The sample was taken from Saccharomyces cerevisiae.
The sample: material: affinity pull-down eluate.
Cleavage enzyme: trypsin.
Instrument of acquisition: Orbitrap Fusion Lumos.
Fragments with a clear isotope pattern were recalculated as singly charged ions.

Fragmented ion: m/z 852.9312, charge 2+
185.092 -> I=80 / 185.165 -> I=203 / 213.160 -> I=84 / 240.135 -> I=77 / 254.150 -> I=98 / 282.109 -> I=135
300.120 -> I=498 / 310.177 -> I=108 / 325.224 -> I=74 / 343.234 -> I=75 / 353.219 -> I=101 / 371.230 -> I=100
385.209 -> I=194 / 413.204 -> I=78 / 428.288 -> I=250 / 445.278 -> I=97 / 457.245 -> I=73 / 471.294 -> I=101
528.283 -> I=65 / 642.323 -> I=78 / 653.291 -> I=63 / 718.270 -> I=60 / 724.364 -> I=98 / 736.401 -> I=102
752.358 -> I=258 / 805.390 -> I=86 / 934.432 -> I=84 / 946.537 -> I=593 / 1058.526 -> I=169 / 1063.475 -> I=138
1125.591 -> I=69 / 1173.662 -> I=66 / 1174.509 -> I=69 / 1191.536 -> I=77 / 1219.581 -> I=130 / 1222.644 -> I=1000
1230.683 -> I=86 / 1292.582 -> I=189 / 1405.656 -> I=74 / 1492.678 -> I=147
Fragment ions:
| m/z | ion |
|---|---|
| 445.278 | y4 |
| 736.401 | y6 +YQ |
| 946.537 | y8 +PL |
| 1173.662 | y11 +GGL |
| 1230.683 | y12 +G |
| 371.230 | y3-NH3 |
Peptide call: EGSSNGGGLPLYQGLQK - 0.90
Monoisotopic mass: 1703.8479 Da
Precursor error: -0.0 ppm
From protein: Protein transport protein BOS1 (BOS1, P25385)
Location: 141-157
Organism: Saccharomyces cerevisiae
Neutral mass: 1703.848 Da
Residues the ladder does not order: E1-N5, G7-L9, P10-L11, Y12-Q13, G14-K17